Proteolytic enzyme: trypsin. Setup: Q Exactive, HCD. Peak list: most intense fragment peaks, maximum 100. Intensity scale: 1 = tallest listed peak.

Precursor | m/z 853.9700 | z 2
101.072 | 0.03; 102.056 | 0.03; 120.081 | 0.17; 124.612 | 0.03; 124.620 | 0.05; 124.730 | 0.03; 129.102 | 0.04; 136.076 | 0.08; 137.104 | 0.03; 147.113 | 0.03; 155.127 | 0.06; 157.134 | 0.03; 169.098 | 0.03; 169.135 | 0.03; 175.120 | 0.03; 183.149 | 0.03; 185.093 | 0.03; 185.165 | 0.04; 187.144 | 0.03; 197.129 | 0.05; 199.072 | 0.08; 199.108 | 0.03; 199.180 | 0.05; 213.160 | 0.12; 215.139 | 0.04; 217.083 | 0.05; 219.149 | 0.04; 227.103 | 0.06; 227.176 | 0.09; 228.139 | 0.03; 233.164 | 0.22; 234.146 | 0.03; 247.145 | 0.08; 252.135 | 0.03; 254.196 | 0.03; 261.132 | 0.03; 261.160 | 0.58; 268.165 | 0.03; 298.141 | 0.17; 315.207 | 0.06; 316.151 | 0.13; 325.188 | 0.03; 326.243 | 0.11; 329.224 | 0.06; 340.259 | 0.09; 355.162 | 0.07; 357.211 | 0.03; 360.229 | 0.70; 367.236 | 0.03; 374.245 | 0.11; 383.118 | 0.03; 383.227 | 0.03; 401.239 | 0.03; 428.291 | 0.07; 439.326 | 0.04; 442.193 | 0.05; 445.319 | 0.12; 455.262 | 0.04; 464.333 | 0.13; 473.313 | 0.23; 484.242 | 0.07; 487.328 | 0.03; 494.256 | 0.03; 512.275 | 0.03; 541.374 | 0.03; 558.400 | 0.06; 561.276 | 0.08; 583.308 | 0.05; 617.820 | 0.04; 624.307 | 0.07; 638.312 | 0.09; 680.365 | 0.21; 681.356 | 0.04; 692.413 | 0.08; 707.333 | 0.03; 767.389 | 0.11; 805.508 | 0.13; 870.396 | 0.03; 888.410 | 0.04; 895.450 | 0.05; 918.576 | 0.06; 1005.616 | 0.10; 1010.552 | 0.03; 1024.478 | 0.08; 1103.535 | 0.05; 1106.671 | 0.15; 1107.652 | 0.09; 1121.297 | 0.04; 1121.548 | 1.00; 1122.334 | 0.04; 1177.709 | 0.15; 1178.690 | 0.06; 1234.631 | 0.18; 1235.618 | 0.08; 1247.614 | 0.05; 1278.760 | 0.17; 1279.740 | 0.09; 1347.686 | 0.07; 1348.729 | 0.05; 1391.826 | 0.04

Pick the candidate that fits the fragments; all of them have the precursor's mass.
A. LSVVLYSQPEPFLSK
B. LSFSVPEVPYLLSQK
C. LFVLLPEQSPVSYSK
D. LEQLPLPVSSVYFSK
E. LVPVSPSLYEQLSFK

It is C, LFVLLPEQSPVSYSK.

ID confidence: 99%
Fragment ions: 101.07 immonium Q; 102.06 immonium E; 120.08 immonium F; 129.10 y_1-H2O+; 136.08 immonium Y; 147.11 y_1+; 169.14 int(PV-CO); 185.09 int(SP); 185.17 int(VL-CO); 197.13 int(PV); 199.11 int(PE-CO); 199.18 int(LL-CO); 213.16 int(VL); 219.15 int(FV-CO); 227.10 int(PE); 227.18 int(LL); 233.16 a_2+; 234.15 y_2+; 247.15 int(FV); 261.16 b_2+; 326.24 int(VLL); 355.16 int(PEQ); 360.23 b_3+; 442.19 int(PEQS); 445.32 a_4+; 473.31 b_4+; 484.24 y_4+; 561.28 y_10++; 583.31 y_5+; 617.82 y_11++; 638.31 int(PEQSPV); 680.37 y_6+; 767.39 y_7+; 895.45 y_8+; 1010.55 b_9-NH3+; 1103.54 y_10-H2O+; 1121.55 y_10+; 1234.63 y_11+